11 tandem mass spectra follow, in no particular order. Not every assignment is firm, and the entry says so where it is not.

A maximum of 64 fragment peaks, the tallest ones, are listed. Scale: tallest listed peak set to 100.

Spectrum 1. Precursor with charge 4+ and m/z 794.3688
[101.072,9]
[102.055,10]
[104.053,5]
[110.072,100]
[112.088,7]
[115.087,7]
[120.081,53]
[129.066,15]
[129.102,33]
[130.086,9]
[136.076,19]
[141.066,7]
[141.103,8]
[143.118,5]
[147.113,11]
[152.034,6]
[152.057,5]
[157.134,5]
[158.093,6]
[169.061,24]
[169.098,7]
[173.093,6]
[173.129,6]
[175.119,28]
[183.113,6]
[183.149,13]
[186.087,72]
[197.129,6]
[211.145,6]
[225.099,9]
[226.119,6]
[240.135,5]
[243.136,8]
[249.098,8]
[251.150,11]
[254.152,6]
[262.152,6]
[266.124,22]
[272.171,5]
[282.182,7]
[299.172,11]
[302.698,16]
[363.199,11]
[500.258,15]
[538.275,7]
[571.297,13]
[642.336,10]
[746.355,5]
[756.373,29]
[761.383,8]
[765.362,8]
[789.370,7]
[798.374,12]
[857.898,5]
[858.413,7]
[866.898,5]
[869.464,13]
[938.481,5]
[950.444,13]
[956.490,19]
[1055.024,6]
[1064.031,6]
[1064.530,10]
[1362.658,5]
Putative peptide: GQLEEQHQPIALHSQSS(ph)MHSLNAAHTSR
Estimated confidence: 0.30
Close rivals: GQLEEQHQPIALHS(ph)QSSMHSLNAAHTSR (confidence 0.25); GQLEEQHQPIALHSQS(ph)SMHSLNAAHTSR (confidence 0.20); GQLEEQHQPIALHSQSSMHS(ph)LNAAHTSR (confidence 0.20)
The doubt is over which residue is modified.
Assigned peaks for the leading candidate: immonium Q = 101.07; immonium E = 102.06; immonium M = 104.05; immonium H = 110.07; immonium R-NH3 = 112.09; a2 = 158.09; b2-NH3 = 169.06; y1 = 175.12; int PI-CO = 183.15; b2 = 186.09; int PI = 211.15; int HS = 225.10; int QP = 226.12; int LE = 243.14; int LH = 251.15; y2 = 262.15; int QH = 266.12; int PIA = 282.18; b3 = 299.17; y3 = 363.20; y4 = 500.26; y10-H2O 2+ = 538.28; y5 = 571.30; y6 = 642.34; y7 = 756.37; y15-H3PO4 2+ = 798.37; y16-H3PO4 2+ = 866.90; y8 = 869.46; y9-H2O = 938.48; b8 = 950.44; y9 = 956.49; y20-H3PO4 2+ = 1064.03; y20-H3PO4 2+ iso1 = 1064.53

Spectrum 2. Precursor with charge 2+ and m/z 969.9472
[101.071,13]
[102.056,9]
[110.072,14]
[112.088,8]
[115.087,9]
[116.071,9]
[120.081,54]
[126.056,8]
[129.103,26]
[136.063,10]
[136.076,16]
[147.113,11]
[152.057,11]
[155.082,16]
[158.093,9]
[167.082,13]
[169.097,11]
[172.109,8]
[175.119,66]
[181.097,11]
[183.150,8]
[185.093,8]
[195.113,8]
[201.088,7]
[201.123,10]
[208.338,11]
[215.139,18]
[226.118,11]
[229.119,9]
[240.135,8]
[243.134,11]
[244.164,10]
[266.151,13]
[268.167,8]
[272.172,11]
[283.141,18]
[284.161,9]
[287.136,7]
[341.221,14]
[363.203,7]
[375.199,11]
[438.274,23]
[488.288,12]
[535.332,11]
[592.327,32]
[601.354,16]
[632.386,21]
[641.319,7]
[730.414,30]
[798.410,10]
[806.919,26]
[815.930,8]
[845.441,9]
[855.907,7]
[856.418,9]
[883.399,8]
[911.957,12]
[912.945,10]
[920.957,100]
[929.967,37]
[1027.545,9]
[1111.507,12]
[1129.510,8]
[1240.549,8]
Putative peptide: (ac)-ADNSLDRS(ph)LDEILAER
Estimated confidence: 0.99
Close rivals: none in contention
Assigned peaks: immonium E = 102.06; immonium R-NH3 = 112.09; y1-NH3 = 158.09; y1 = 175.12; a2 = 201.09; y2-NH3 = 287.14; y3 = 375.20; y4 = 488.29; y10-H3PO4 2+ = 592.33; y10 2+ = 641.32; y6 = 730.41; y14-H3PO4 2+ = 806.92; y7 = 845.44; y14 2+ = 855.91; b8-H3PO4 = 883.40; prec-H3PO4 2+ = 920.96; y9-H3PO4 = 1027.55; b10-H3PO4 = 1111.51; b11-H3PO4 = 1240.55

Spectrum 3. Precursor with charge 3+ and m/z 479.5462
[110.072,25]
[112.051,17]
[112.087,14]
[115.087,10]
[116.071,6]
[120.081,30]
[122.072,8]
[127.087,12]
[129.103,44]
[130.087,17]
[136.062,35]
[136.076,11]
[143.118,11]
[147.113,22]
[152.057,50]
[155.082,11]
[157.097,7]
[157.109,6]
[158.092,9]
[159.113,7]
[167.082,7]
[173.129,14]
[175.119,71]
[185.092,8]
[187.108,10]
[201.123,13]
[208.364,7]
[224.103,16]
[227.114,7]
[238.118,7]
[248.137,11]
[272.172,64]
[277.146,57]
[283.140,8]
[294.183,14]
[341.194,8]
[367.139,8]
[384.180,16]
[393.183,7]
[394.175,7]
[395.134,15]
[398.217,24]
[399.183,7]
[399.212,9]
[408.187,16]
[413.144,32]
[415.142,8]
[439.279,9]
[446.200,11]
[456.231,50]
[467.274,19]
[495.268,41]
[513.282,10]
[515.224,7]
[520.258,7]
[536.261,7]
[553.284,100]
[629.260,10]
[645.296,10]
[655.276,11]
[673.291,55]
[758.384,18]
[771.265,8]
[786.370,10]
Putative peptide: SRSDS(ph)TGLPGSHR
Estimated confidence: 0.75
Close rivals: SRSDST(ph)GLPGSHR (confidence 0.20)
The doubt is over which residue is modified.
Assigned peaks for the leading candidate: immonium H = 110.07; immonium R-NH3 = 112.09; y1-H2O = 157.11; y1-NH3 = 158.09; y1 = 175.12; b2-NH3 = 227.11; y5 2+ = 277.15; y3 = 399.21; b4 = 446.20; y4 = 456.23; b5-H3PO4 = 515.22; y5-NH3 = 536.26; y5 = 553.28; b7-H3PO4 = 673.29; b7 = 771.27; b8-H3PO4 = 786.37

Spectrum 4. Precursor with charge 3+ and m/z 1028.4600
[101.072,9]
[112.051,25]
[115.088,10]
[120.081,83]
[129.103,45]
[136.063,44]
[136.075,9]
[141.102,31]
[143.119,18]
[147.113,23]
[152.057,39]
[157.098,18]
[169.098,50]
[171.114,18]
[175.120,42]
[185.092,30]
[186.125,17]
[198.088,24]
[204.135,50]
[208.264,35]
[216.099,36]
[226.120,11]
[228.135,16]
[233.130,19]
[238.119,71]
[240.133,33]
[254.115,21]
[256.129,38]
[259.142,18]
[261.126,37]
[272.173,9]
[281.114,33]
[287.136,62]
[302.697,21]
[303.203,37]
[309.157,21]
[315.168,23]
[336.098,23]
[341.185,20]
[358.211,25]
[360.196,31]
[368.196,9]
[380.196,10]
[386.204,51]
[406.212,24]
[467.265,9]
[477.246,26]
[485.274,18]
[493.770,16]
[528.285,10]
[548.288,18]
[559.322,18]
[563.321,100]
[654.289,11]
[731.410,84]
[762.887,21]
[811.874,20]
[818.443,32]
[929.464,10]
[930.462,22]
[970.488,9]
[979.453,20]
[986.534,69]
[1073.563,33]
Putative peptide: ASGAVVGSGTNS(ph)PAPAS(ph)PAAAESPASPAPYVGK
Estimated confidence: 0.50
Close rivals: ASGAVVGS(ph)GTNS(ph)PAPASPAAAESPASPAPYVGK (confidence 0.10); ASGAVVGSGT(ph)NS(ph)PAPASPAAAESPASPAPYVGK (confidence 0.05); ASGAVVGSGTNS(ph)PAPASPAAAES(ph)PASPAPYVGK (confidence 0.05)
The doubt is over which residue is modified.
Assigned peaks for the leading candidate: y1-H2O = 129.10; immonium Y = 136.08; y1 = 147.11; y2-H2O = 186.13; b3-H2O = 198.09; y2 = 204.14; b3 = 216.10; int GAV = 228.14; int SPA-H2O = 238.12; int APA = 240.13; int SPA = 256.13; a4 = 259.14; b4 = 287.14; y3 = 303.20; int SGAV = 315.17; int S(ph)PA = 336.10; a5 = 358.21; b5-H2O = 368.20; b5 = 386.20; b6-H2O = 467.27; b6 = 485.27; y10 2+ = 493.77; y11-H2O 2+ = 528.29; y5 = 563.32; y7 = 731.41; y8 = 818.44; y10 = 986.53; y11 = 1073.56

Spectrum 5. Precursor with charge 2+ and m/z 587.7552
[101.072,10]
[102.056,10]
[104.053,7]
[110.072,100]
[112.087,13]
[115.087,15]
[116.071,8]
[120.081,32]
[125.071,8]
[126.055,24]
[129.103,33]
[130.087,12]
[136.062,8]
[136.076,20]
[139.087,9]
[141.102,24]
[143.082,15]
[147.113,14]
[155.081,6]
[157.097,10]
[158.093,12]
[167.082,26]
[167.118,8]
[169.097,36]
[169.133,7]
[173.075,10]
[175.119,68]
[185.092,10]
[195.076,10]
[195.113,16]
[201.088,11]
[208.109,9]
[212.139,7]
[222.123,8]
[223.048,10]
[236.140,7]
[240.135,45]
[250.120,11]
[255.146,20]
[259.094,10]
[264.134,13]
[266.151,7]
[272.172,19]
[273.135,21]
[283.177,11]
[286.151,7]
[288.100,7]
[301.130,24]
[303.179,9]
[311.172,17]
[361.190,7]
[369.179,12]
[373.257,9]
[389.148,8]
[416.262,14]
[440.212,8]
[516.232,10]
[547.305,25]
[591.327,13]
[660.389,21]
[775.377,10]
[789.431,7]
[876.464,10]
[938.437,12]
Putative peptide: S(ph)MSELMLQR
Estimated confidence: 0.95
Close rivals: SMS(ph)ELMLQR (confidence 0.05)
The doubt is over which residue is modified.
Assigned peaks for the leading candidate: immonium Q = 101.07; immonium E = 102.06; immonium M = 104.05; immonium R-NH3 = 112.09; y1-NH3 = 158.09; y1 = 175.12; y2-NH3 = 286.15; b3-H3PO4 = 288.10; y2 = 303.18; y3 = 416.26; y4 = 547.31; y5 = 660.39; y6 = 789.43; y7 = 876.46

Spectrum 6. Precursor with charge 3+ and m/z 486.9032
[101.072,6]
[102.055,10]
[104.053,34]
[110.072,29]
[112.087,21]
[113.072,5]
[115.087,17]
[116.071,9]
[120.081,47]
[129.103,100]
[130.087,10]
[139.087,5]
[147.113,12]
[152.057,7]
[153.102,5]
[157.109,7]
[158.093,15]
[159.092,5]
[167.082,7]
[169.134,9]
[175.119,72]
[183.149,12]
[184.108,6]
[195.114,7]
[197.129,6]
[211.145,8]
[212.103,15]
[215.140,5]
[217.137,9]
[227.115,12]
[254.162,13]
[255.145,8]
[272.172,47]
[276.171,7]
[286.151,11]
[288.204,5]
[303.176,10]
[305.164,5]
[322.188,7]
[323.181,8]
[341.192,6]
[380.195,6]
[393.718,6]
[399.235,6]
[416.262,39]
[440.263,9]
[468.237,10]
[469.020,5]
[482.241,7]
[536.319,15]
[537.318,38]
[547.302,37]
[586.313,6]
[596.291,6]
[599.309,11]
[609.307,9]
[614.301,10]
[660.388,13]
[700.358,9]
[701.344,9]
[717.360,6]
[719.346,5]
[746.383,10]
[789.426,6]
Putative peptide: KRSMS(ph)ELMLQR
Estimated confidence: 0.50
Close rivals: KRS(ph)MSELMLQR (confidence 0.50)
The doubt is over which residue is modified.
Assigned peaks for the leading candidate: immonium Q = 101.07; immonium E = 102.06; immonium M = 104.05; immonium R-NH3 = 112.09; y1-H2O = 157.11; y1-NH3 = 158.09; y1 = 175.12; y2-NH3 = 286.15; y2 = 303.18; y5-NH3 2+ = 322.19; y3-NH3 = 399.24; y3 = 416.26; y4 = 547.30; y5 = 660.39; b6-H3PO4 = 701.34; y6 = 789.43

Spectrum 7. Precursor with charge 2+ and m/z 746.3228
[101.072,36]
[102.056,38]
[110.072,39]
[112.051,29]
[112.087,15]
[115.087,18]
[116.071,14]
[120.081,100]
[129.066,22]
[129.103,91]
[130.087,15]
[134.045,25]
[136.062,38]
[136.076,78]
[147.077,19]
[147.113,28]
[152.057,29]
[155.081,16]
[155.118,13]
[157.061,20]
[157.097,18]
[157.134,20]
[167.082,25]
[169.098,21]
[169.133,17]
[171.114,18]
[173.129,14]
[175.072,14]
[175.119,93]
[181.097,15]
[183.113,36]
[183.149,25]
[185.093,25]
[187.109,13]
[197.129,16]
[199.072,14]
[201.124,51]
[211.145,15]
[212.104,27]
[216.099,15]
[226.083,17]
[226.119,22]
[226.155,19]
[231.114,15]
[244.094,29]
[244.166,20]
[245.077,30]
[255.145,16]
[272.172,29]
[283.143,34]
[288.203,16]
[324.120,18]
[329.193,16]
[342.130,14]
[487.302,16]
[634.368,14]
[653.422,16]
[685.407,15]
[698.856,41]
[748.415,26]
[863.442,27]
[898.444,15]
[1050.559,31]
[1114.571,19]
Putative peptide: SSSSS(ph)LDNFAQIR
Estimated confidence: 0.60
Close rivals: SSSS(ph)SLDNFAQIR (confidence 0.15); SSS(ph)SSLDNFAQIR (confidence 0.10)
The doubt is over which residue is modified.
Assigned peaks for the leading candidate: immonium Q = 101.07; immonium R-NH3 = 112.09; immonium F = 120.08; a2 = 147.08; b2-H2O = 157.06; b2 = 175.07; y1 = 175.12; b3-H2O = 244.09; y2 = 288.20; y4 = 487.30; y5 = 634.37; y6 = 748.42; y7 = 863.44

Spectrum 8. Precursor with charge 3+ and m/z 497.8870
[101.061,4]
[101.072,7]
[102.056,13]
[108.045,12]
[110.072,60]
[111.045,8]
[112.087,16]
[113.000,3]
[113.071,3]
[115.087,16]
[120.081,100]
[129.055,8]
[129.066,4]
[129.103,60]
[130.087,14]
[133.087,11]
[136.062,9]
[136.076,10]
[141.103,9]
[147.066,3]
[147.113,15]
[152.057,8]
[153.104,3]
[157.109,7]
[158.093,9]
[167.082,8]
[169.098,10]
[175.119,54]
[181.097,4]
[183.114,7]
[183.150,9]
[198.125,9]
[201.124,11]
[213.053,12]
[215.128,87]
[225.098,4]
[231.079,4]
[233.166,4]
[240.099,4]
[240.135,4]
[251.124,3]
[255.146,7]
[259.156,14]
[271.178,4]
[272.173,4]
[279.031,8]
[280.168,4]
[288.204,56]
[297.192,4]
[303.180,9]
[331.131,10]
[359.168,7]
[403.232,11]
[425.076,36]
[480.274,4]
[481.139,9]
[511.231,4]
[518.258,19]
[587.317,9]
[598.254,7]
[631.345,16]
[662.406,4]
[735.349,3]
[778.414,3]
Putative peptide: RSDSTS(ph)FLDDLR
Estimated confidence: 0.60
Close rivals: RSDS(ph)TSFLDDLR (confidence 0.20); RSDST(ph)SFLDDLR (confidence 0.20)
The doubt is over which residue is modified.
Assigned peaks for the leading candidate: immonium R-NH3 = 112.09; immonium F = 120.08; y1-H2O = 157.11; y1-NH3 = 158.09; y1 = 175.12; y2-NH3 = 271.18; y2 = 288.20; b3 = 359.17; y3 = 403.23; y4 = 518.26; y5 = 631.35; y6 = 778.41

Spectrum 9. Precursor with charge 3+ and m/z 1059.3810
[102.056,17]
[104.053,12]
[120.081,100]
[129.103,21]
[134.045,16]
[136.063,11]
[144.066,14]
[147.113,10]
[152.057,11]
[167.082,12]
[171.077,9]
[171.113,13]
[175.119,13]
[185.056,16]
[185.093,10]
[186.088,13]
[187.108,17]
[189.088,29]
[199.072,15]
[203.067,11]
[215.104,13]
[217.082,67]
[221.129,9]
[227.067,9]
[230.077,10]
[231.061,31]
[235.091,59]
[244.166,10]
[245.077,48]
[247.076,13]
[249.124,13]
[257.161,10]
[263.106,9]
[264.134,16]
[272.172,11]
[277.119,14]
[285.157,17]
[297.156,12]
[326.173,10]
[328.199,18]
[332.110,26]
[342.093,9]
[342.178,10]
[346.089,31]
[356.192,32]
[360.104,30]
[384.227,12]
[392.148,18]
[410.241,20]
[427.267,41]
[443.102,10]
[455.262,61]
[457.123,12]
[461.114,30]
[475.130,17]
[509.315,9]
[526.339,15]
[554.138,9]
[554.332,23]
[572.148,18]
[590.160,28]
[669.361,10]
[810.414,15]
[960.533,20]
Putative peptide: VAGGGLVDEDDDDENDFEDVDDDDEMDTD
Estimated confidence: 0.90
Close rivals: none in contention
Assigned peaks: immonium E = 102.06; immonium M = 104.05; immonium F = 120.08; y1 = 134.05; b2 = 171.11; int AGG = 186.09; y2-H2O = 217.08; y2 = 235.09; a4 = 257.16; b4 = 285.16; y3-H2O = 332.11; int DED-H2O = 342.09; b5 = 342.18; int DDD = 346.09; int DED = 360.10; int DFE = 392.15; a6 = 427.27; b6 = 455.26; int DDDD = 461.11; int DEDD = 475.13; a7 = 526.34; b7 = 554.33; b8 = 669.36

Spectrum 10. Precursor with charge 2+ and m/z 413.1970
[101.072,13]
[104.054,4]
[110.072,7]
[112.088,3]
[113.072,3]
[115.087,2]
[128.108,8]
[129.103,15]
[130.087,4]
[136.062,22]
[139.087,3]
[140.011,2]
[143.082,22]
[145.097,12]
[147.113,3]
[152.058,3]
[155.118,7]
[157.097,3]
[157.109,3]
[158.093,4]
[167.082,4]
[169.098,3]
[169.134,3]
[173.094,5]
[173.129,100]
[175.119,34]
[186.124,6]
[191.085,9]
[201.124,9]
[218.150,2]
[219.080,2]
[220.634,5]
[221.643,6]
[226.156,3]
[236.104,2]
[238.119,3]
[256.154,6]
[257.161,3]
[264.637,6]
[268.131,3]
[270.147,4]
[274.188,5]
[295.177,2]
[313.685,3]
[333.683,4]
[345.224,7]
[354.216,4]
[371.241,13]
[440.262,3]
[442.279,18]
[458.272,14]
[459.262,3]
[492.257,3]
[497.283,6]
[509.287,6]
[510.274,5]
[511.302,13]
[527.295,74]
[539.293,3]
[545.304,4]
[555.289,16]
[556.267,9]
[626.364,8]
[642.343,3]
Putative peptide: TVS(ph)SPVR
Estimated confidence: 0.85
Close rivals: TVSS(ph)PVR (confidence 0.15)
The doubt is over which residue is modified.
Assigned peaks for the leading candidate: immonium R-NH3 = 112.09; y1-H2O = 157.11; y1-NH3 = 158.09; a2 = 173.13; y1 = 175.12; b2 = 201.12; y4-H2O 2+ = 220.63; y2-NH3 = 257.16; b3-H3PO4 = 270.15; y2 = 274.19; y6-H3PO4 2+ = 313.69; y3-NH3 = 354.22; y3 = 371.24; y4-H2O = 440.26; y4 = 458.27; y5-H3PO4 = 527.30; y6-H3PO4 = 626.36

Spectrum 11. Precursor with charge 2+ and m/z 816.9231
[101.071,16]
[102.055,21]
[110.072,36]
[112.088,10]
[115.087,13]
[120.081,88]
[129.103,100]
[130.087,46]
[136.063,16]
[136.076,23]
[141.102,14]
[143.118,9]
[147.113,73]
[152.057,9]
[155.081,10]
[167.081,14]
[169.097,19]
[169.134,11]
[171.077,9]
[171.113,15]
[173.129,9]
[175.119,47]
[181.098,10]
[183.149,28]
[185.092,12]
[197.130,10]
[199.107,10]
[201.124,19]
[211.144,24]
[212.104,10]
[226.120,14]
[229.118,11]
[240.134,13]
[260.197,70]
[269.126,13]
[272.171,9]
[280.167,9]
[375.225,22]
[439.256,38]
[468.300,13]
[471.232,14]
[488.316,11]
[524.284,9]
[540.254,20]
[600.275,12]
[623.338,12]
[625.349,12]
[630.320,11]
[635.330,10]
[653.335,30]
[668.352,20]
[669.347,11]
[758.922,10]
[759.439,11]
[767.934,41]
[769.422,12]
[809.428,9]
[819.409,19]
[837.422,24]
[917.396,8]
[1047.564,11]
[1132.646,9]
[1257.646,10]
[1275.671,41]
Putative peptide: ERQGS(ph)LPSPLLDIK
Estimated confidence: 0.60
Close rivals: ERQGSLPS(ph)PLLDIK (confidence 0.40)
The doubt is over which residue is modified.
Assigned peaks for the leading candidate: immonium Q = 101.07; a1 = 102.06; immonium R-NH3 = 112.09; y1-H2O = 129.10; y1-NH3 = 130.09; y1 = 147.11; y2 = 260.20; b2-NH3 = 269.13; y3 = 375.23; int PLLD = 439.26; b4 = 471.23; b10-H3PO4 2+ = 524.28; b5-H3PO4 = 540.25; int PSPLLD = 623.34; b6-H3PO4 = 653.34; prec-H3PO4 2+ = 767.93; b8-H3PO4 = 837.42; b8-H2O = 917.40; b10-H3PO4 = 1047.56; b12-H3PO4 = 1275.67

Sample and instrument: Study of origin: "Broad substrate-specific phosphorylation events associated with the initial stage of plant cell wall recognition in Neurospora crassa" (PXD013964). Species of origin: Neurospora crassa. Digestion was done with trypsin. The mass spectrometer used for acquisition was Q Exactive.